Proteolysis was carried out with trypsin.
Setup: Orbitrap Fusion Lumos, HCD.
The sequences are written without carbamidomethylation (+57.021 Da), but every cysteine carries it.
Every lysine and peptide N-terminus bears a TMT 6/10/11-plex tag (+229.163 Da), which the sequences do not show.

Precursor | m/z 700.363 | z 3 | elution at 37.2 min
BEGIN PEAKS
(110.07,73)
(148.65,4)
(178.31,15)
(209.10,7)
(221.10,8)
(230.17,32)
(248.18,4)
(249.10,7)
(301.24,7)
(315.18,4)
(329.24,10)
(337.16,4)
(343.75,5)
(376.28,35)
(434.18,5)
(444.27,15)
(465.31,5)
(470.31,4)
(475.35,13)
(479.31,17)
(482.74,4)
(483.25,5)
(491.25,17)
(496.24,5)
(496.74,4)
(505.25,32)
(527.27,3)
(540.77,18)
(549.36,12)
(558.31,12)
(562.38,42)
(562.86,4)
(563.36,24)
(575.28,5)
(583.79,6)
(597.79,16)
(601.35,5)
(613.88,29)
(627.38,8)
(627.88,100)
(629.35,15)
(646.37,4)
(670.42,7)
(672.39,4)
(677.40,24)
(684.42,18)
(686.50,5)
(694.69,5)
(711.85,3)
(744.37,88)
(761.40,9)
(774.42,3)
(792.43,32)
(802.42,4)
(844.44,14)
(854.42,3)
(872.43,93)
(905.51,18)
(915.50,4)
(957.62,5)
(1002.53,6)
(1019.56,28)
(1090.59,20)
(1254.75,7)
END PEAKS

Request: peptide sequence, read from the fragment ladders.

The precursor at m/z 700.363, charge 3+, has a neutral mass of 2098.067 Da.

Beginning at water plus a proton (19.018), read the y ions from the C-terminus:
y1 376.28: +357.26 = K(+229.16)
y2 475.35: +99.07 = V
y3 562.38: +87.03 = S
y4 677.40: +115.02 = D
y5 792.43: +115.03 = D
y6 905.51: +113.08 = L/I
y7 1019.56: +114.05 = N
y8 1090.59: +71.03 = A
What is left from the last y ion to MH+: 1008.48 = a gap (residues unknown)

b series | from N-terminus | start H+ (1.007):
b1 329.24: +328.23 = V with the terminal +229.16
b2 444.27: +115.03 = D
b3 558.31: +114.04 = N
b4 629.35: +71.04 = A
b5 744.37: +115.02 = D
b6 872.43: +128.06 = Q

Across the two ladders, b 872.43 to the complement of y 1090.59: 137.06 = H

It matches VDNADQHANLDDSVK, which is 2098.070 Da by calculation. The ladders do not distinguish L from I.

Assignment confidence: 99%
Peak assignments:
- 110.07: immonium H
- 209.10: internal HA
- 230.17: whole tag
- 301.24: a1
- 329.24: b1
- 337.16: internal QHA
- 376.28: y1
- 444.27: b2
- 475.35: y2
- 496.24: b7-H2O 2+
- 496.74: b7-NH3 2+
- 505.25: b7 2+
- 540.77: b8 2+
- 558.31: b3
- 562.38: y3
- 597.79: b9 2+
- 601.35: a4
- 629.35: b4
- 677.40: y4
- 694.69: parent-NH3 3+
- 711.85: b11 2+
- 744.37: b5
- 774.42: y5-H2O
- 792.43: y5
- 844.44: a6
- 854.42: b6-H2O
- 872.43: b6
- 905.51: y6
- 1002.53: y7-NH3
- 1019.56: y7
- 1090.59: y8